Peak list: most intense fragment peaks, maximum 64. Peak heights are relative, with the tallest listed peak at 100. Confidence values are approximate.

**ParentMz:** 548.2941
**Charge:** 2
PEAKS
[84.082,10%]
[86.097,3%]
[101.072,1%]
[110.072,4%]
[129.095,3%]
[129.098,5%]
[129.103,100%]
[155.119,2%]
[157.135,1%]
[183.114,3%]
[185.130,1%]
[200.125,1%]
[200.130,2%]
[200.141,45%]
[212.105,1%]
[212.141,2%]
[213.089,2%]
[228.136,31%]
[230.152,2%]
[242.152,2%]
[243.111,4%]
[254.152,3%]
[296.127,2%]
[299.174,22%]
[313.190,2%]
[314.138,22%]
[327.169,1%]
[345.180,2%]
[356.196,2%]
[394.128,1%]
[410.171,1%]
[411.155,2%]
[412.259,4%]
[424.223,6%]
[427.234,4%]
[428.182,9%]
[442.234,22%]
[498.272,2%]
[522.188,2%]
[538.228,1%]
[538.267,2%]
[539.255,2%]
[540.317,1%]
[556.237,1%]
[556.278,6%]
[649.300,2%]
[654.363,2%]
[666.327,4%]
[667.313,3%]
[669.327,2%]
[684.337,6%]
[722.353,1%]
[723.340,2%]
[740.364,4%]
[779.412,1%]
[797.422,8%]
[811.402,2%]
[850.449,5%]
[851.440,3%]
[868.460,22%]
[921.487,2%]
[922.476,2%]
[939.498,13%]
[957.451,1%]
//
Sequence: not identified
Measured neutral mass: 1094.574 Da

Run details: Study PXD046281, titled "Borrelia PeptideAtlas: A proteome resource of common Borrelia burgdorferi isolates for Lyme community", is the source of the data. The sample material stems from Borreliella burgdorferi. Recorded for this sample: run type: fraction series; strain: B31-5A4; extract: total proteome, high pH reversed-phase fractionation; fraction: fraction 13.